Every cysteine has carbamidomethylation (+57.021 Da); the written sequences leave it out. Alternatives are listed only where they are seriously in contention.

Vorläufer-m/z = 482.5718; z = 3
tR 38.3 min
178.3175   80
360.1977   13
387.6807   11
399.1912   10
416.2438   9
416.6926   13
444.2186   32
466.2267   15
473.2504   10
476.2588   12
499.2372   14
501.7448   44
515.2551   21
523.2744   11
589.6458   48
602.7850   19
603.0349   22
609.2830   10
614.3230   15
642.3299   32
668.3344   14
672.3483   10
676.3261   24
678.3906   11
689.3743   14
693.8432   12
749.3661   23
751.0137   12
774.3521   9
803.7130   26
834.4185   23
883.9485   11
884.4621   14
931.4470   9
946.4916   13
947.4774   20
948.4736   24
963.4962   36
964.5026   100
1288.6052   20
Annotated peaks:
- b9^2, 501.7448
- y4, 444.2186
- c8, 948.4736
- y5, 515.2551
- c12, 1288.6052
- y6, 614.3230
- b8^2, 466.2267
- c6, 689.3743
- z5, 499.2372
- b7^2, 416.6926
- c3, 360.1977
- y7^2, 387.6807
- b6, 672.3483
- y7, 774.3521
- b8, 931.4470
What it could be:
#1 RGEMVVCVAPDGR (confidence 99%)
PTMs: only the fixed ones
Bond coverage: 6 of 12
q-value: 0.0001
Residues whose order the peaks leave open: R1-E3, M4-V6, P10-G12

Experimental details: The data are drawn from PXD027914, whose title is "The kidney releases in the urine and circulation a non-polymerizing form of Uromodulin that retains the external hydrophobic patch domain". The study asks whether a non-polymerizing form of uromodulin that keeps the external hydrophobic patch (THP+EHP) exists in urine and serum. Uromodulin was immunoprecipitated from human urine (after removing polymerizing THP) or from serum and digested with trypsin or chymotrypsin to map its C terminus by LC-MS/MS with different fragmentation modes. Recorded for this sample: organism: Homo sapiens; method: Orbitrap Fusion Lumos, trypsin digest, EThcD. Enzyme: trypsin. The spectra were recorded with EThcD fragmentation.